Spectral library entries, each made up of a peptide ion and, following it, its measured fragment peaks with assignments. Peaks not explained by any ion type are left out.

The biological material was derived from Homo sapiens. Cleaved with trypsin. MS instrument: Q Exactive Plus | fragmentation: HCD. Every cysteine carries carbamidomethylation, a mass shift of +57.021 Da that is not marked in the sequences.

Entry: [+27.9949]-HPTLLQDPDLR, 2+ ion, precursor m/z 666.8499
1167.6355/18 y10
1070.5803/14 y9
1053.5587/5 y9-NH3
1052.5619/4 y9-H2O
969.5327/17 y8
856.4531/24 y7
833.4136/9 b7
743.3669/17 y6
615.3105/7 y5
590.3268/9 b5
584.3225/7 y10++
500.2817/65 y4
477.2446/10 b4
459.2348/19 b4-H2O
364.1610/14 b3
346.1501/14 b3-H2O
336.1667/4 a3
312.1909/8 int. PTL
294.1805/9 int. PTL-H2O
288.2023/100 y2
263.1123/6 b2
244.0921/5 int. QD
235.1189/17 a2
229.1184/3 int. DL
215.1385/9 int. TL
213.0860/4 int. DP
201.1233/5 int. DL-CO
199.1071/7 int. PT
197.1281/4 int. TL-H2O
181.0967/7 int. PT-H2O
175.1187/23 y1
171.1125/6 int. PT-CO
166.0608/34 b1
138.0661/5 a1
110.0713/31 Imm-H
101.0712/5 Imm-Q
Est. probability: 0.85

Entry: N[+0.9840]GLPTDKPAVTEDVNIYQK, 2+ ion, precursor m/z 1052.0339
1438.6857/15 b14
1376.7056/86 y12
1339.6396/13 b13
1109.5394/14 y9
1043.5312/13 prec-NH3++
994.5134/22 b10
909.4615/35 y16++
764.4285/15 y6
670.3210/15 b13++
599.2682/20 b6
442.2287/100 int. PTDK
438.2339/35 y3
314.1332/39 int. PTD
296.1232/17 int. PTD-H2O
292.1297/15 int. YQ
275.1710/20 y2
258.1435/26 a3
244.1288/22 int. DK
147.1123/22 y1
136.0757/31 Imm-Y
129.1021/28 y1-H2O
Est. probability: 0.90

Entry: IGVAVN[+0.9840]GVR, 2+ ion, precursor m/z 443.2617
772.4304/92 y8
715.4084/24 y7
616.3409/91 y6
545.3035/59 y5
446.2354/90 y4
429.2077/18 y4-NH3
341.2186/10 b4
331.2085/100 y3
270.1810/22 b3
228.1343/17 int. GVA
175.1189/81 y1
171.1127/77 b2
158.0918/13 y1-NH3
143.1178/90 a2
112.0870/10 Imm-R-NH3
Est. probability: 0.99